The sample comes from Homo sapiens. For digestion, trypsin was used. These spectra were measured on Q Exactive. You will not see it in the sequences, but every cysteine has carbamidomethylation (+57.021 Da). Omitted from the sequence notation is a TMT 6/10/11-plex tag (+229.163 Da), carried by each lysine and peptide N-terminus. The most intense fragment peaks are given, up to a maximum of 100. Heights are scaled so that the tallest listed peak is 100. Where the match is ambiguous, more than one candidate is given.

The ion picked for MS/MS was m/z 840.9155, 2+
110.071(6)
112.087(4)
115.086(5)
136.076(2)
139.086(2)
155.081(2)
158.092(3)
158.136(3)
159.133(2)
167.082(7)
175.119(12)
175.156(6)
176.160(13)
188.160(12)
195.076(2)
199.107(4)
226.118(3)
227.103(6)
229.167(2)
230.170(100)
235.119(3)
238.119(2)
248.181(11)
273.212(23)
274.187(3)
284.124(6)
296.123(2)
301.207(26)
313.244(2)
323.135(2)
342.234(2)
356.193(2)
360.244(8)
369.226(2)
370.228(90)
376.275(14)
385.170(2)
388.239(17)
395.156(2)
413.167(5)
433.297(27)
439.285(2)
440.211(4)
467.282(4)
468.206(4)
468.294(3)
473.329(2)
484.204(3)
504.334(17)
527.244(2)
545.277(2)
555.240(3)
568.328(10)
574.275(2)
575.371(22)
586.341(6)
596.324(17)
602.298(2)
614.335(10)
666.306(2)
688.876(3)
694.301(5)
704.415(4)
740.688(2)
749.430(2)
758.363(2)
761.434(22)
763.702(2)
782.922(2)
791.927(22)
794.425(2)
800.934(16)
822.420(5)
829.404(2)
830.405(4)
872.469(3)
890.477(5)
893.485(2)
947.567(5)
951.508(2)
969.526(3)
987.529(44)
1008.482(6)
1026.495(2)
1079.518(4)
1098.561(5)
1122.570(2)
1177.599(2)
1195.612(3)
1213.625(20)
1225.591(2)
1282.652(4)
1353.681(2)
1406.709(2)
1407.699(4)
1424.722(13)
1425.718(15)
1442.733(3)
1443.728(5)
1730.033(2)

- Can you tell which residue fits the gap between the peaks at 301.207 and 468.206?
  The step is 166.999; serine (S) with phosphorylation has residue mass 166.998 and matches it.

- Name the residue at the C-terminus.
  Lysine, written K.

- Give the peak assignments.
  199.107 = int. PE-CO; 227.103 = int. PE; 230.170 = cleaved tag; 273.212 = a1; 284.124 = int. PEG; 301.207 = b1; 370.228 = b2-H3PO4; 376.275 = y1; 413.167 = int. EPEG; 433.297 = y2; 440.211 = a2; 467.282 = b3-H3PO4; 468.206 = b2; 484.204 = int. PEGEA; 504.334 = y3; 555.240 = int. PEGEAA; 575.371 = y4; 596.324 = b4-H3PO4; 666.306 = a4; 694.301 = b4; 704.415 = y5; 761.434 = y6; 791.927 = precursor-H3PO4²⁺; 822.420 = b6-H3PO4; 872.469 = y7-H2O; 890.477 = y7; 969.526 = y8-H2O; 987.529 = y8; 1008.482 = b8-H3PO4; 1079.518 = b9-H3PO4; 1098.561 = y9-H2O; 1195.612 = y10-H2O; 1213.625 = y10; 1282.652 = y11-H3PO4

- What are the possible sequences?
  AS(ph)PEPEGEAAGK - confident

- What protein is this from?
  Interferon regulatory factor 2-binding protein 1 (IRF2BP1, Q8IU81), residues 383 to 394.

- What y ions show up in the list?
  y1, y2, y3, y4, y5, y6, y7, y8 and y10.

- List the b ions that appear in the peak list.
  b1, b2 and b4.